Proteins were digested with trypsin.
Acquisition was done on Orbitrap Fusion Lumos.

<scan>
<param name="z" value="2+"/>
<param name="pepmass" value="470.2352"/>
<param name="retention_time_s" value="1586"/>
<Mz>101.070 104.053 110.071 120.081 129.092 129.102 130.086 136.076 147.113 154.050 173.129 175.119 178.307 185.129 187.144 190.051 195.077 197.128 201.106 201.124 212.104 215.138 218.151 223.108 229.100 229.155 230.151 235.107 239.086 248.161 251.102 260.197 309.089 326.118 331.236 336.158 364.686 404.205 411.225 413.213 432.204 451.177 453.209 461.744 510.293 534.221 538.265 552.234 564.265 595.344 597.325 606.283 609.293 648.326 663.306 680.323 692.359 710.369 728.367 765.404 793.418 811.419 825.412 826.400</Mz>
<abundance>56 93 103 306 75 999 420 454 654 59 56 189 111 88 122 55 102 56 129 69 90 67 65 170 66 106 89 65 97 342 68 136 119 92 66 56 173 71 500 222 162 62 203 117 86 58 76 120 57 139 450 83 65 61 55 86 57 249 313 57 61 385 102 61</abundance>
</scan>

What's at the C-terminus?
K, that is, lysine.

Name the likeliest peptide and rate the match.
- NPMSVYTK | 99%

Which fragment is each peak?
imm(M) 104.053, y1-H2O 129.102, y1-NH3 130.086, imm(Y) 136.076, y1 147.113, b2-NH3 195.077, PM-CO internal 201.106, b2 212.104, PM internal 229.100, y2-H2O 230.151, y2 248.161, b3-NH3 326.118, y6++ 364.686, y7-H2O++ 404.205, y3 411.225, y7++ 413.213, y4 510.293, y5 597.325, y6 728.367, y7 825.412

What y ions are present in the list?
y1, y2, y3, y4, y5, y6 and y7.

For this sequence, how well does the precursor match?
We calculate m/z 470.2339, so the error is +2.9 ppm.

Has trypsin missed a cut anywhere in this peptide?
No, none.

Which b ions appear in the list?
b2.